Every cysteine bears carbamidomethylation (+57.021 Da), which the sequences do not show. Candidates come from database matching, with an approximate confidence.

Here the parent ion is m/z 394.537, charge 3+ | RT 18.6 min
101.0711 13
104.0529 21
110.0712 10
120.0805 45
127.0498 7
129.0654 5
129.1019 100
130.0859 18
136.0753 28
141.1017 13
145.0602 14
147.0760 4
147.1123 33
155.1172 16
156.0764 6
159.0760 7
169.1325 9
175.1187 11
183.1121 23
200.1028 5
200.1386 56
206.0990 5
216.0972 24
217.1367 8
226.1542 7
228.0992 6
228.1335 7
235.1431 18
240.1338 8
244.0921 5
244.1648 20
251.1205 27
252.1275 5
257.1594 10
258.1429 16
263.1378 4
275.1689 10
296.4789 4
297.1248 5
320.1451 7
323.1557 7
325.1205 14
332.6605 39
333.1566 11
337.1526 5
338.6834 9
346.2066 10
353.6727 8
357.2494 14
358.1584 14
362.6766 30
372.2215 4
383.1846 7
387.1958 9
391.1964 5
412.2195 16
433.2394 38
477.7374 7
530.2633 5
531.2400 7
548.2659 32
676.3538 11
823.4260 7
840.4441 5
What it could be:
1. NLMFKDSAQK (prob. 99%)
Monoisotopic mass: 1180.5910 Da; Explained intensity: 49%; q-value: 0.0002; Observed mass: 1180.589 Da; Order not shown by the fragments: N1-L2
Interpreted peaks: 147.1123 = y1, 275.1689 = y2, 346.2066 = y3, 433.2394 = y4, 548.2659 = y5, 676.3538 = y6, 338.6834 = y6 2+, 823.4260 = y7, 412.2195 = y7 2+, 477.7374 = y8 2+, 228.1335 = b2, 129.1019 = y1-H2O, 130.0859 = y1-NH3, 257.1594 = y2-H2O, 258.1429 = y2-NH3, 531.2400 = y5-NH3, 200.1386 = a2, 391.1964 = int(FKD), 101.0711 = Imm-Q, 104.0529 = Imm-M, 120.0805 = Imm-F

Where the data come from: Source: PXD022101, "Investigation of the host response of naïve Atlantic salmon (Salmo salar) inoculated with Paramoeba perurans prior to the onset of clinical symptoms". The sample is from Salmo salar. Recorded for this sample: material: blood serum. Proteins were subjected to digestion with trypsin. Instrument = Q Exactive; fragmentation = HCD.